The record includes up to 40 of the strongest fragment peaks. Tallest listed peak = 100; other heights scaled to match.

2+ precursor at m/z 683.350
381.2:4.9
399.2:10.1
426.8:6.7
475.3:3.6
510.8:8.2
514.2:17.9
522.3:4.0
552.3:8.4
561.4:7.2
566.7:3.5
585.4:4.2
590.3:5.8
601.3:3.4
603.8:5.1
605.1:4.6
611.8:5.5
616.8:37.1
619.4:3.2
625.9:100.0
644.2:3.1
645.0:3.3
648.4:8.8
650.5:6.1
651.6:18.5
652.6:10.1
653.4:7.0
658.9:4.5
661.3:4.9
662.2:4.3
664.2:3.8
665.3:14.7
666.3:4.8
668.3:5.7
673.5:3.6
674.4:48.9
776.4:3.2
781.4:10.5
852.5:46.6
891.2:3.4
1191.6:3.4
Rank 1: [TMT6plex]-QASQHAPATEP
Confidence in the match: confident
Modifications: a TMT 6/10/11-plex tag on the N-terminus | Elemental formula: C55[13C]4H93N16[15N]O20 | Calculated mass: 1364.6887 Da | Matched intensity: 64% | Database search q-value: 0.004 | Protein match: Protein unc-13 homolog D (Unc13d, Q9R189) | Protein positions: 1078-1088 | Organism: Rattus norvegicus | Precursor neutral mass: 1364.685 Da
Peak assignments:
381.2:4.9 [unassigned]
399.2:10.1 [y4-H2O]
426.8:6.7 [unassigned]
475.3:3.6 [unassigned]
510.8:8.2 [b8^2]
514.2:17.9 [y5]
522.3:4.0 [unassigned]
552.3:8.4 [b9-H2O^2]
561.4:7.2 [unassigned]
566.7:3.5 [unassigned]
585.4:4.2 [y6]
590.3:5.8 [unassigned]
601.3:3.4 [unassigned]
603.8:5.1 [unassigned]
605.1:4.6 [unassigned]
611.8:5.5 [unassigned]
616.8:37.1 [b10-H2O^2]
619.4:3.2 [unassigned]
625.9:100.0 [b10^2]
644.2:3.1 [b4]
645.0:3.3 [unassigned]
648.4:8.8 [unassigned]
650.5:6.1 [unassigned]
651.6:18.5 [unassigned]
652.6:10.1 [unassigned]
653.4:7.0 [unassigned]
658.9:4.5 [unassigned]
661.3:4.9 [unassigned]
662.2:4.3 [unassigned]
664.2:3.8 [unassigned]
665.3:14.7 [unassigned]
666.3:4.8 [unassigned]
668.3:5.7 [unassigned]
673.5:3.6 [unassigned]
674.4:48.9 [parent-H2O^2]
776.4:3.2 [unassigned]
781.4:10.5 [b5]
852.5:46.6 [b6]
891.2:3.4 [unassigned]
1191.6:3.4 [unassigned]

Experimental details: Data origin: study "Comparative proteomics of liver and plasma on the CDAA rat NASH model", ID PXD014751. The sample material stems from Rattus norvegicus. Rats were fed a choline-deficient L-amino acid-defined (CDAA) diet with cholesterol to induce NASH or a choline-supplemented (CSAA) control diet, and liver and plasma were profiled by TMT proteomics at 12 weeks to find fibrosis-predictive plasma biomarkers. Healthy and diseased animals were distributed equally across TMT plexes, and the results were integrated with liver RNA-Seq and histology. Experimental condition: strain: Han Wistar (RjHan:WI); time: 12 weeks on diet; diet: CDAA and CSAA animals mixed in one TMT plex. Proteolysis was carried out with trypsin. Instrument and fragmentation method: Orbitrap Fusion Lumos, CID. Fragment tolerance: 0.5 m/z.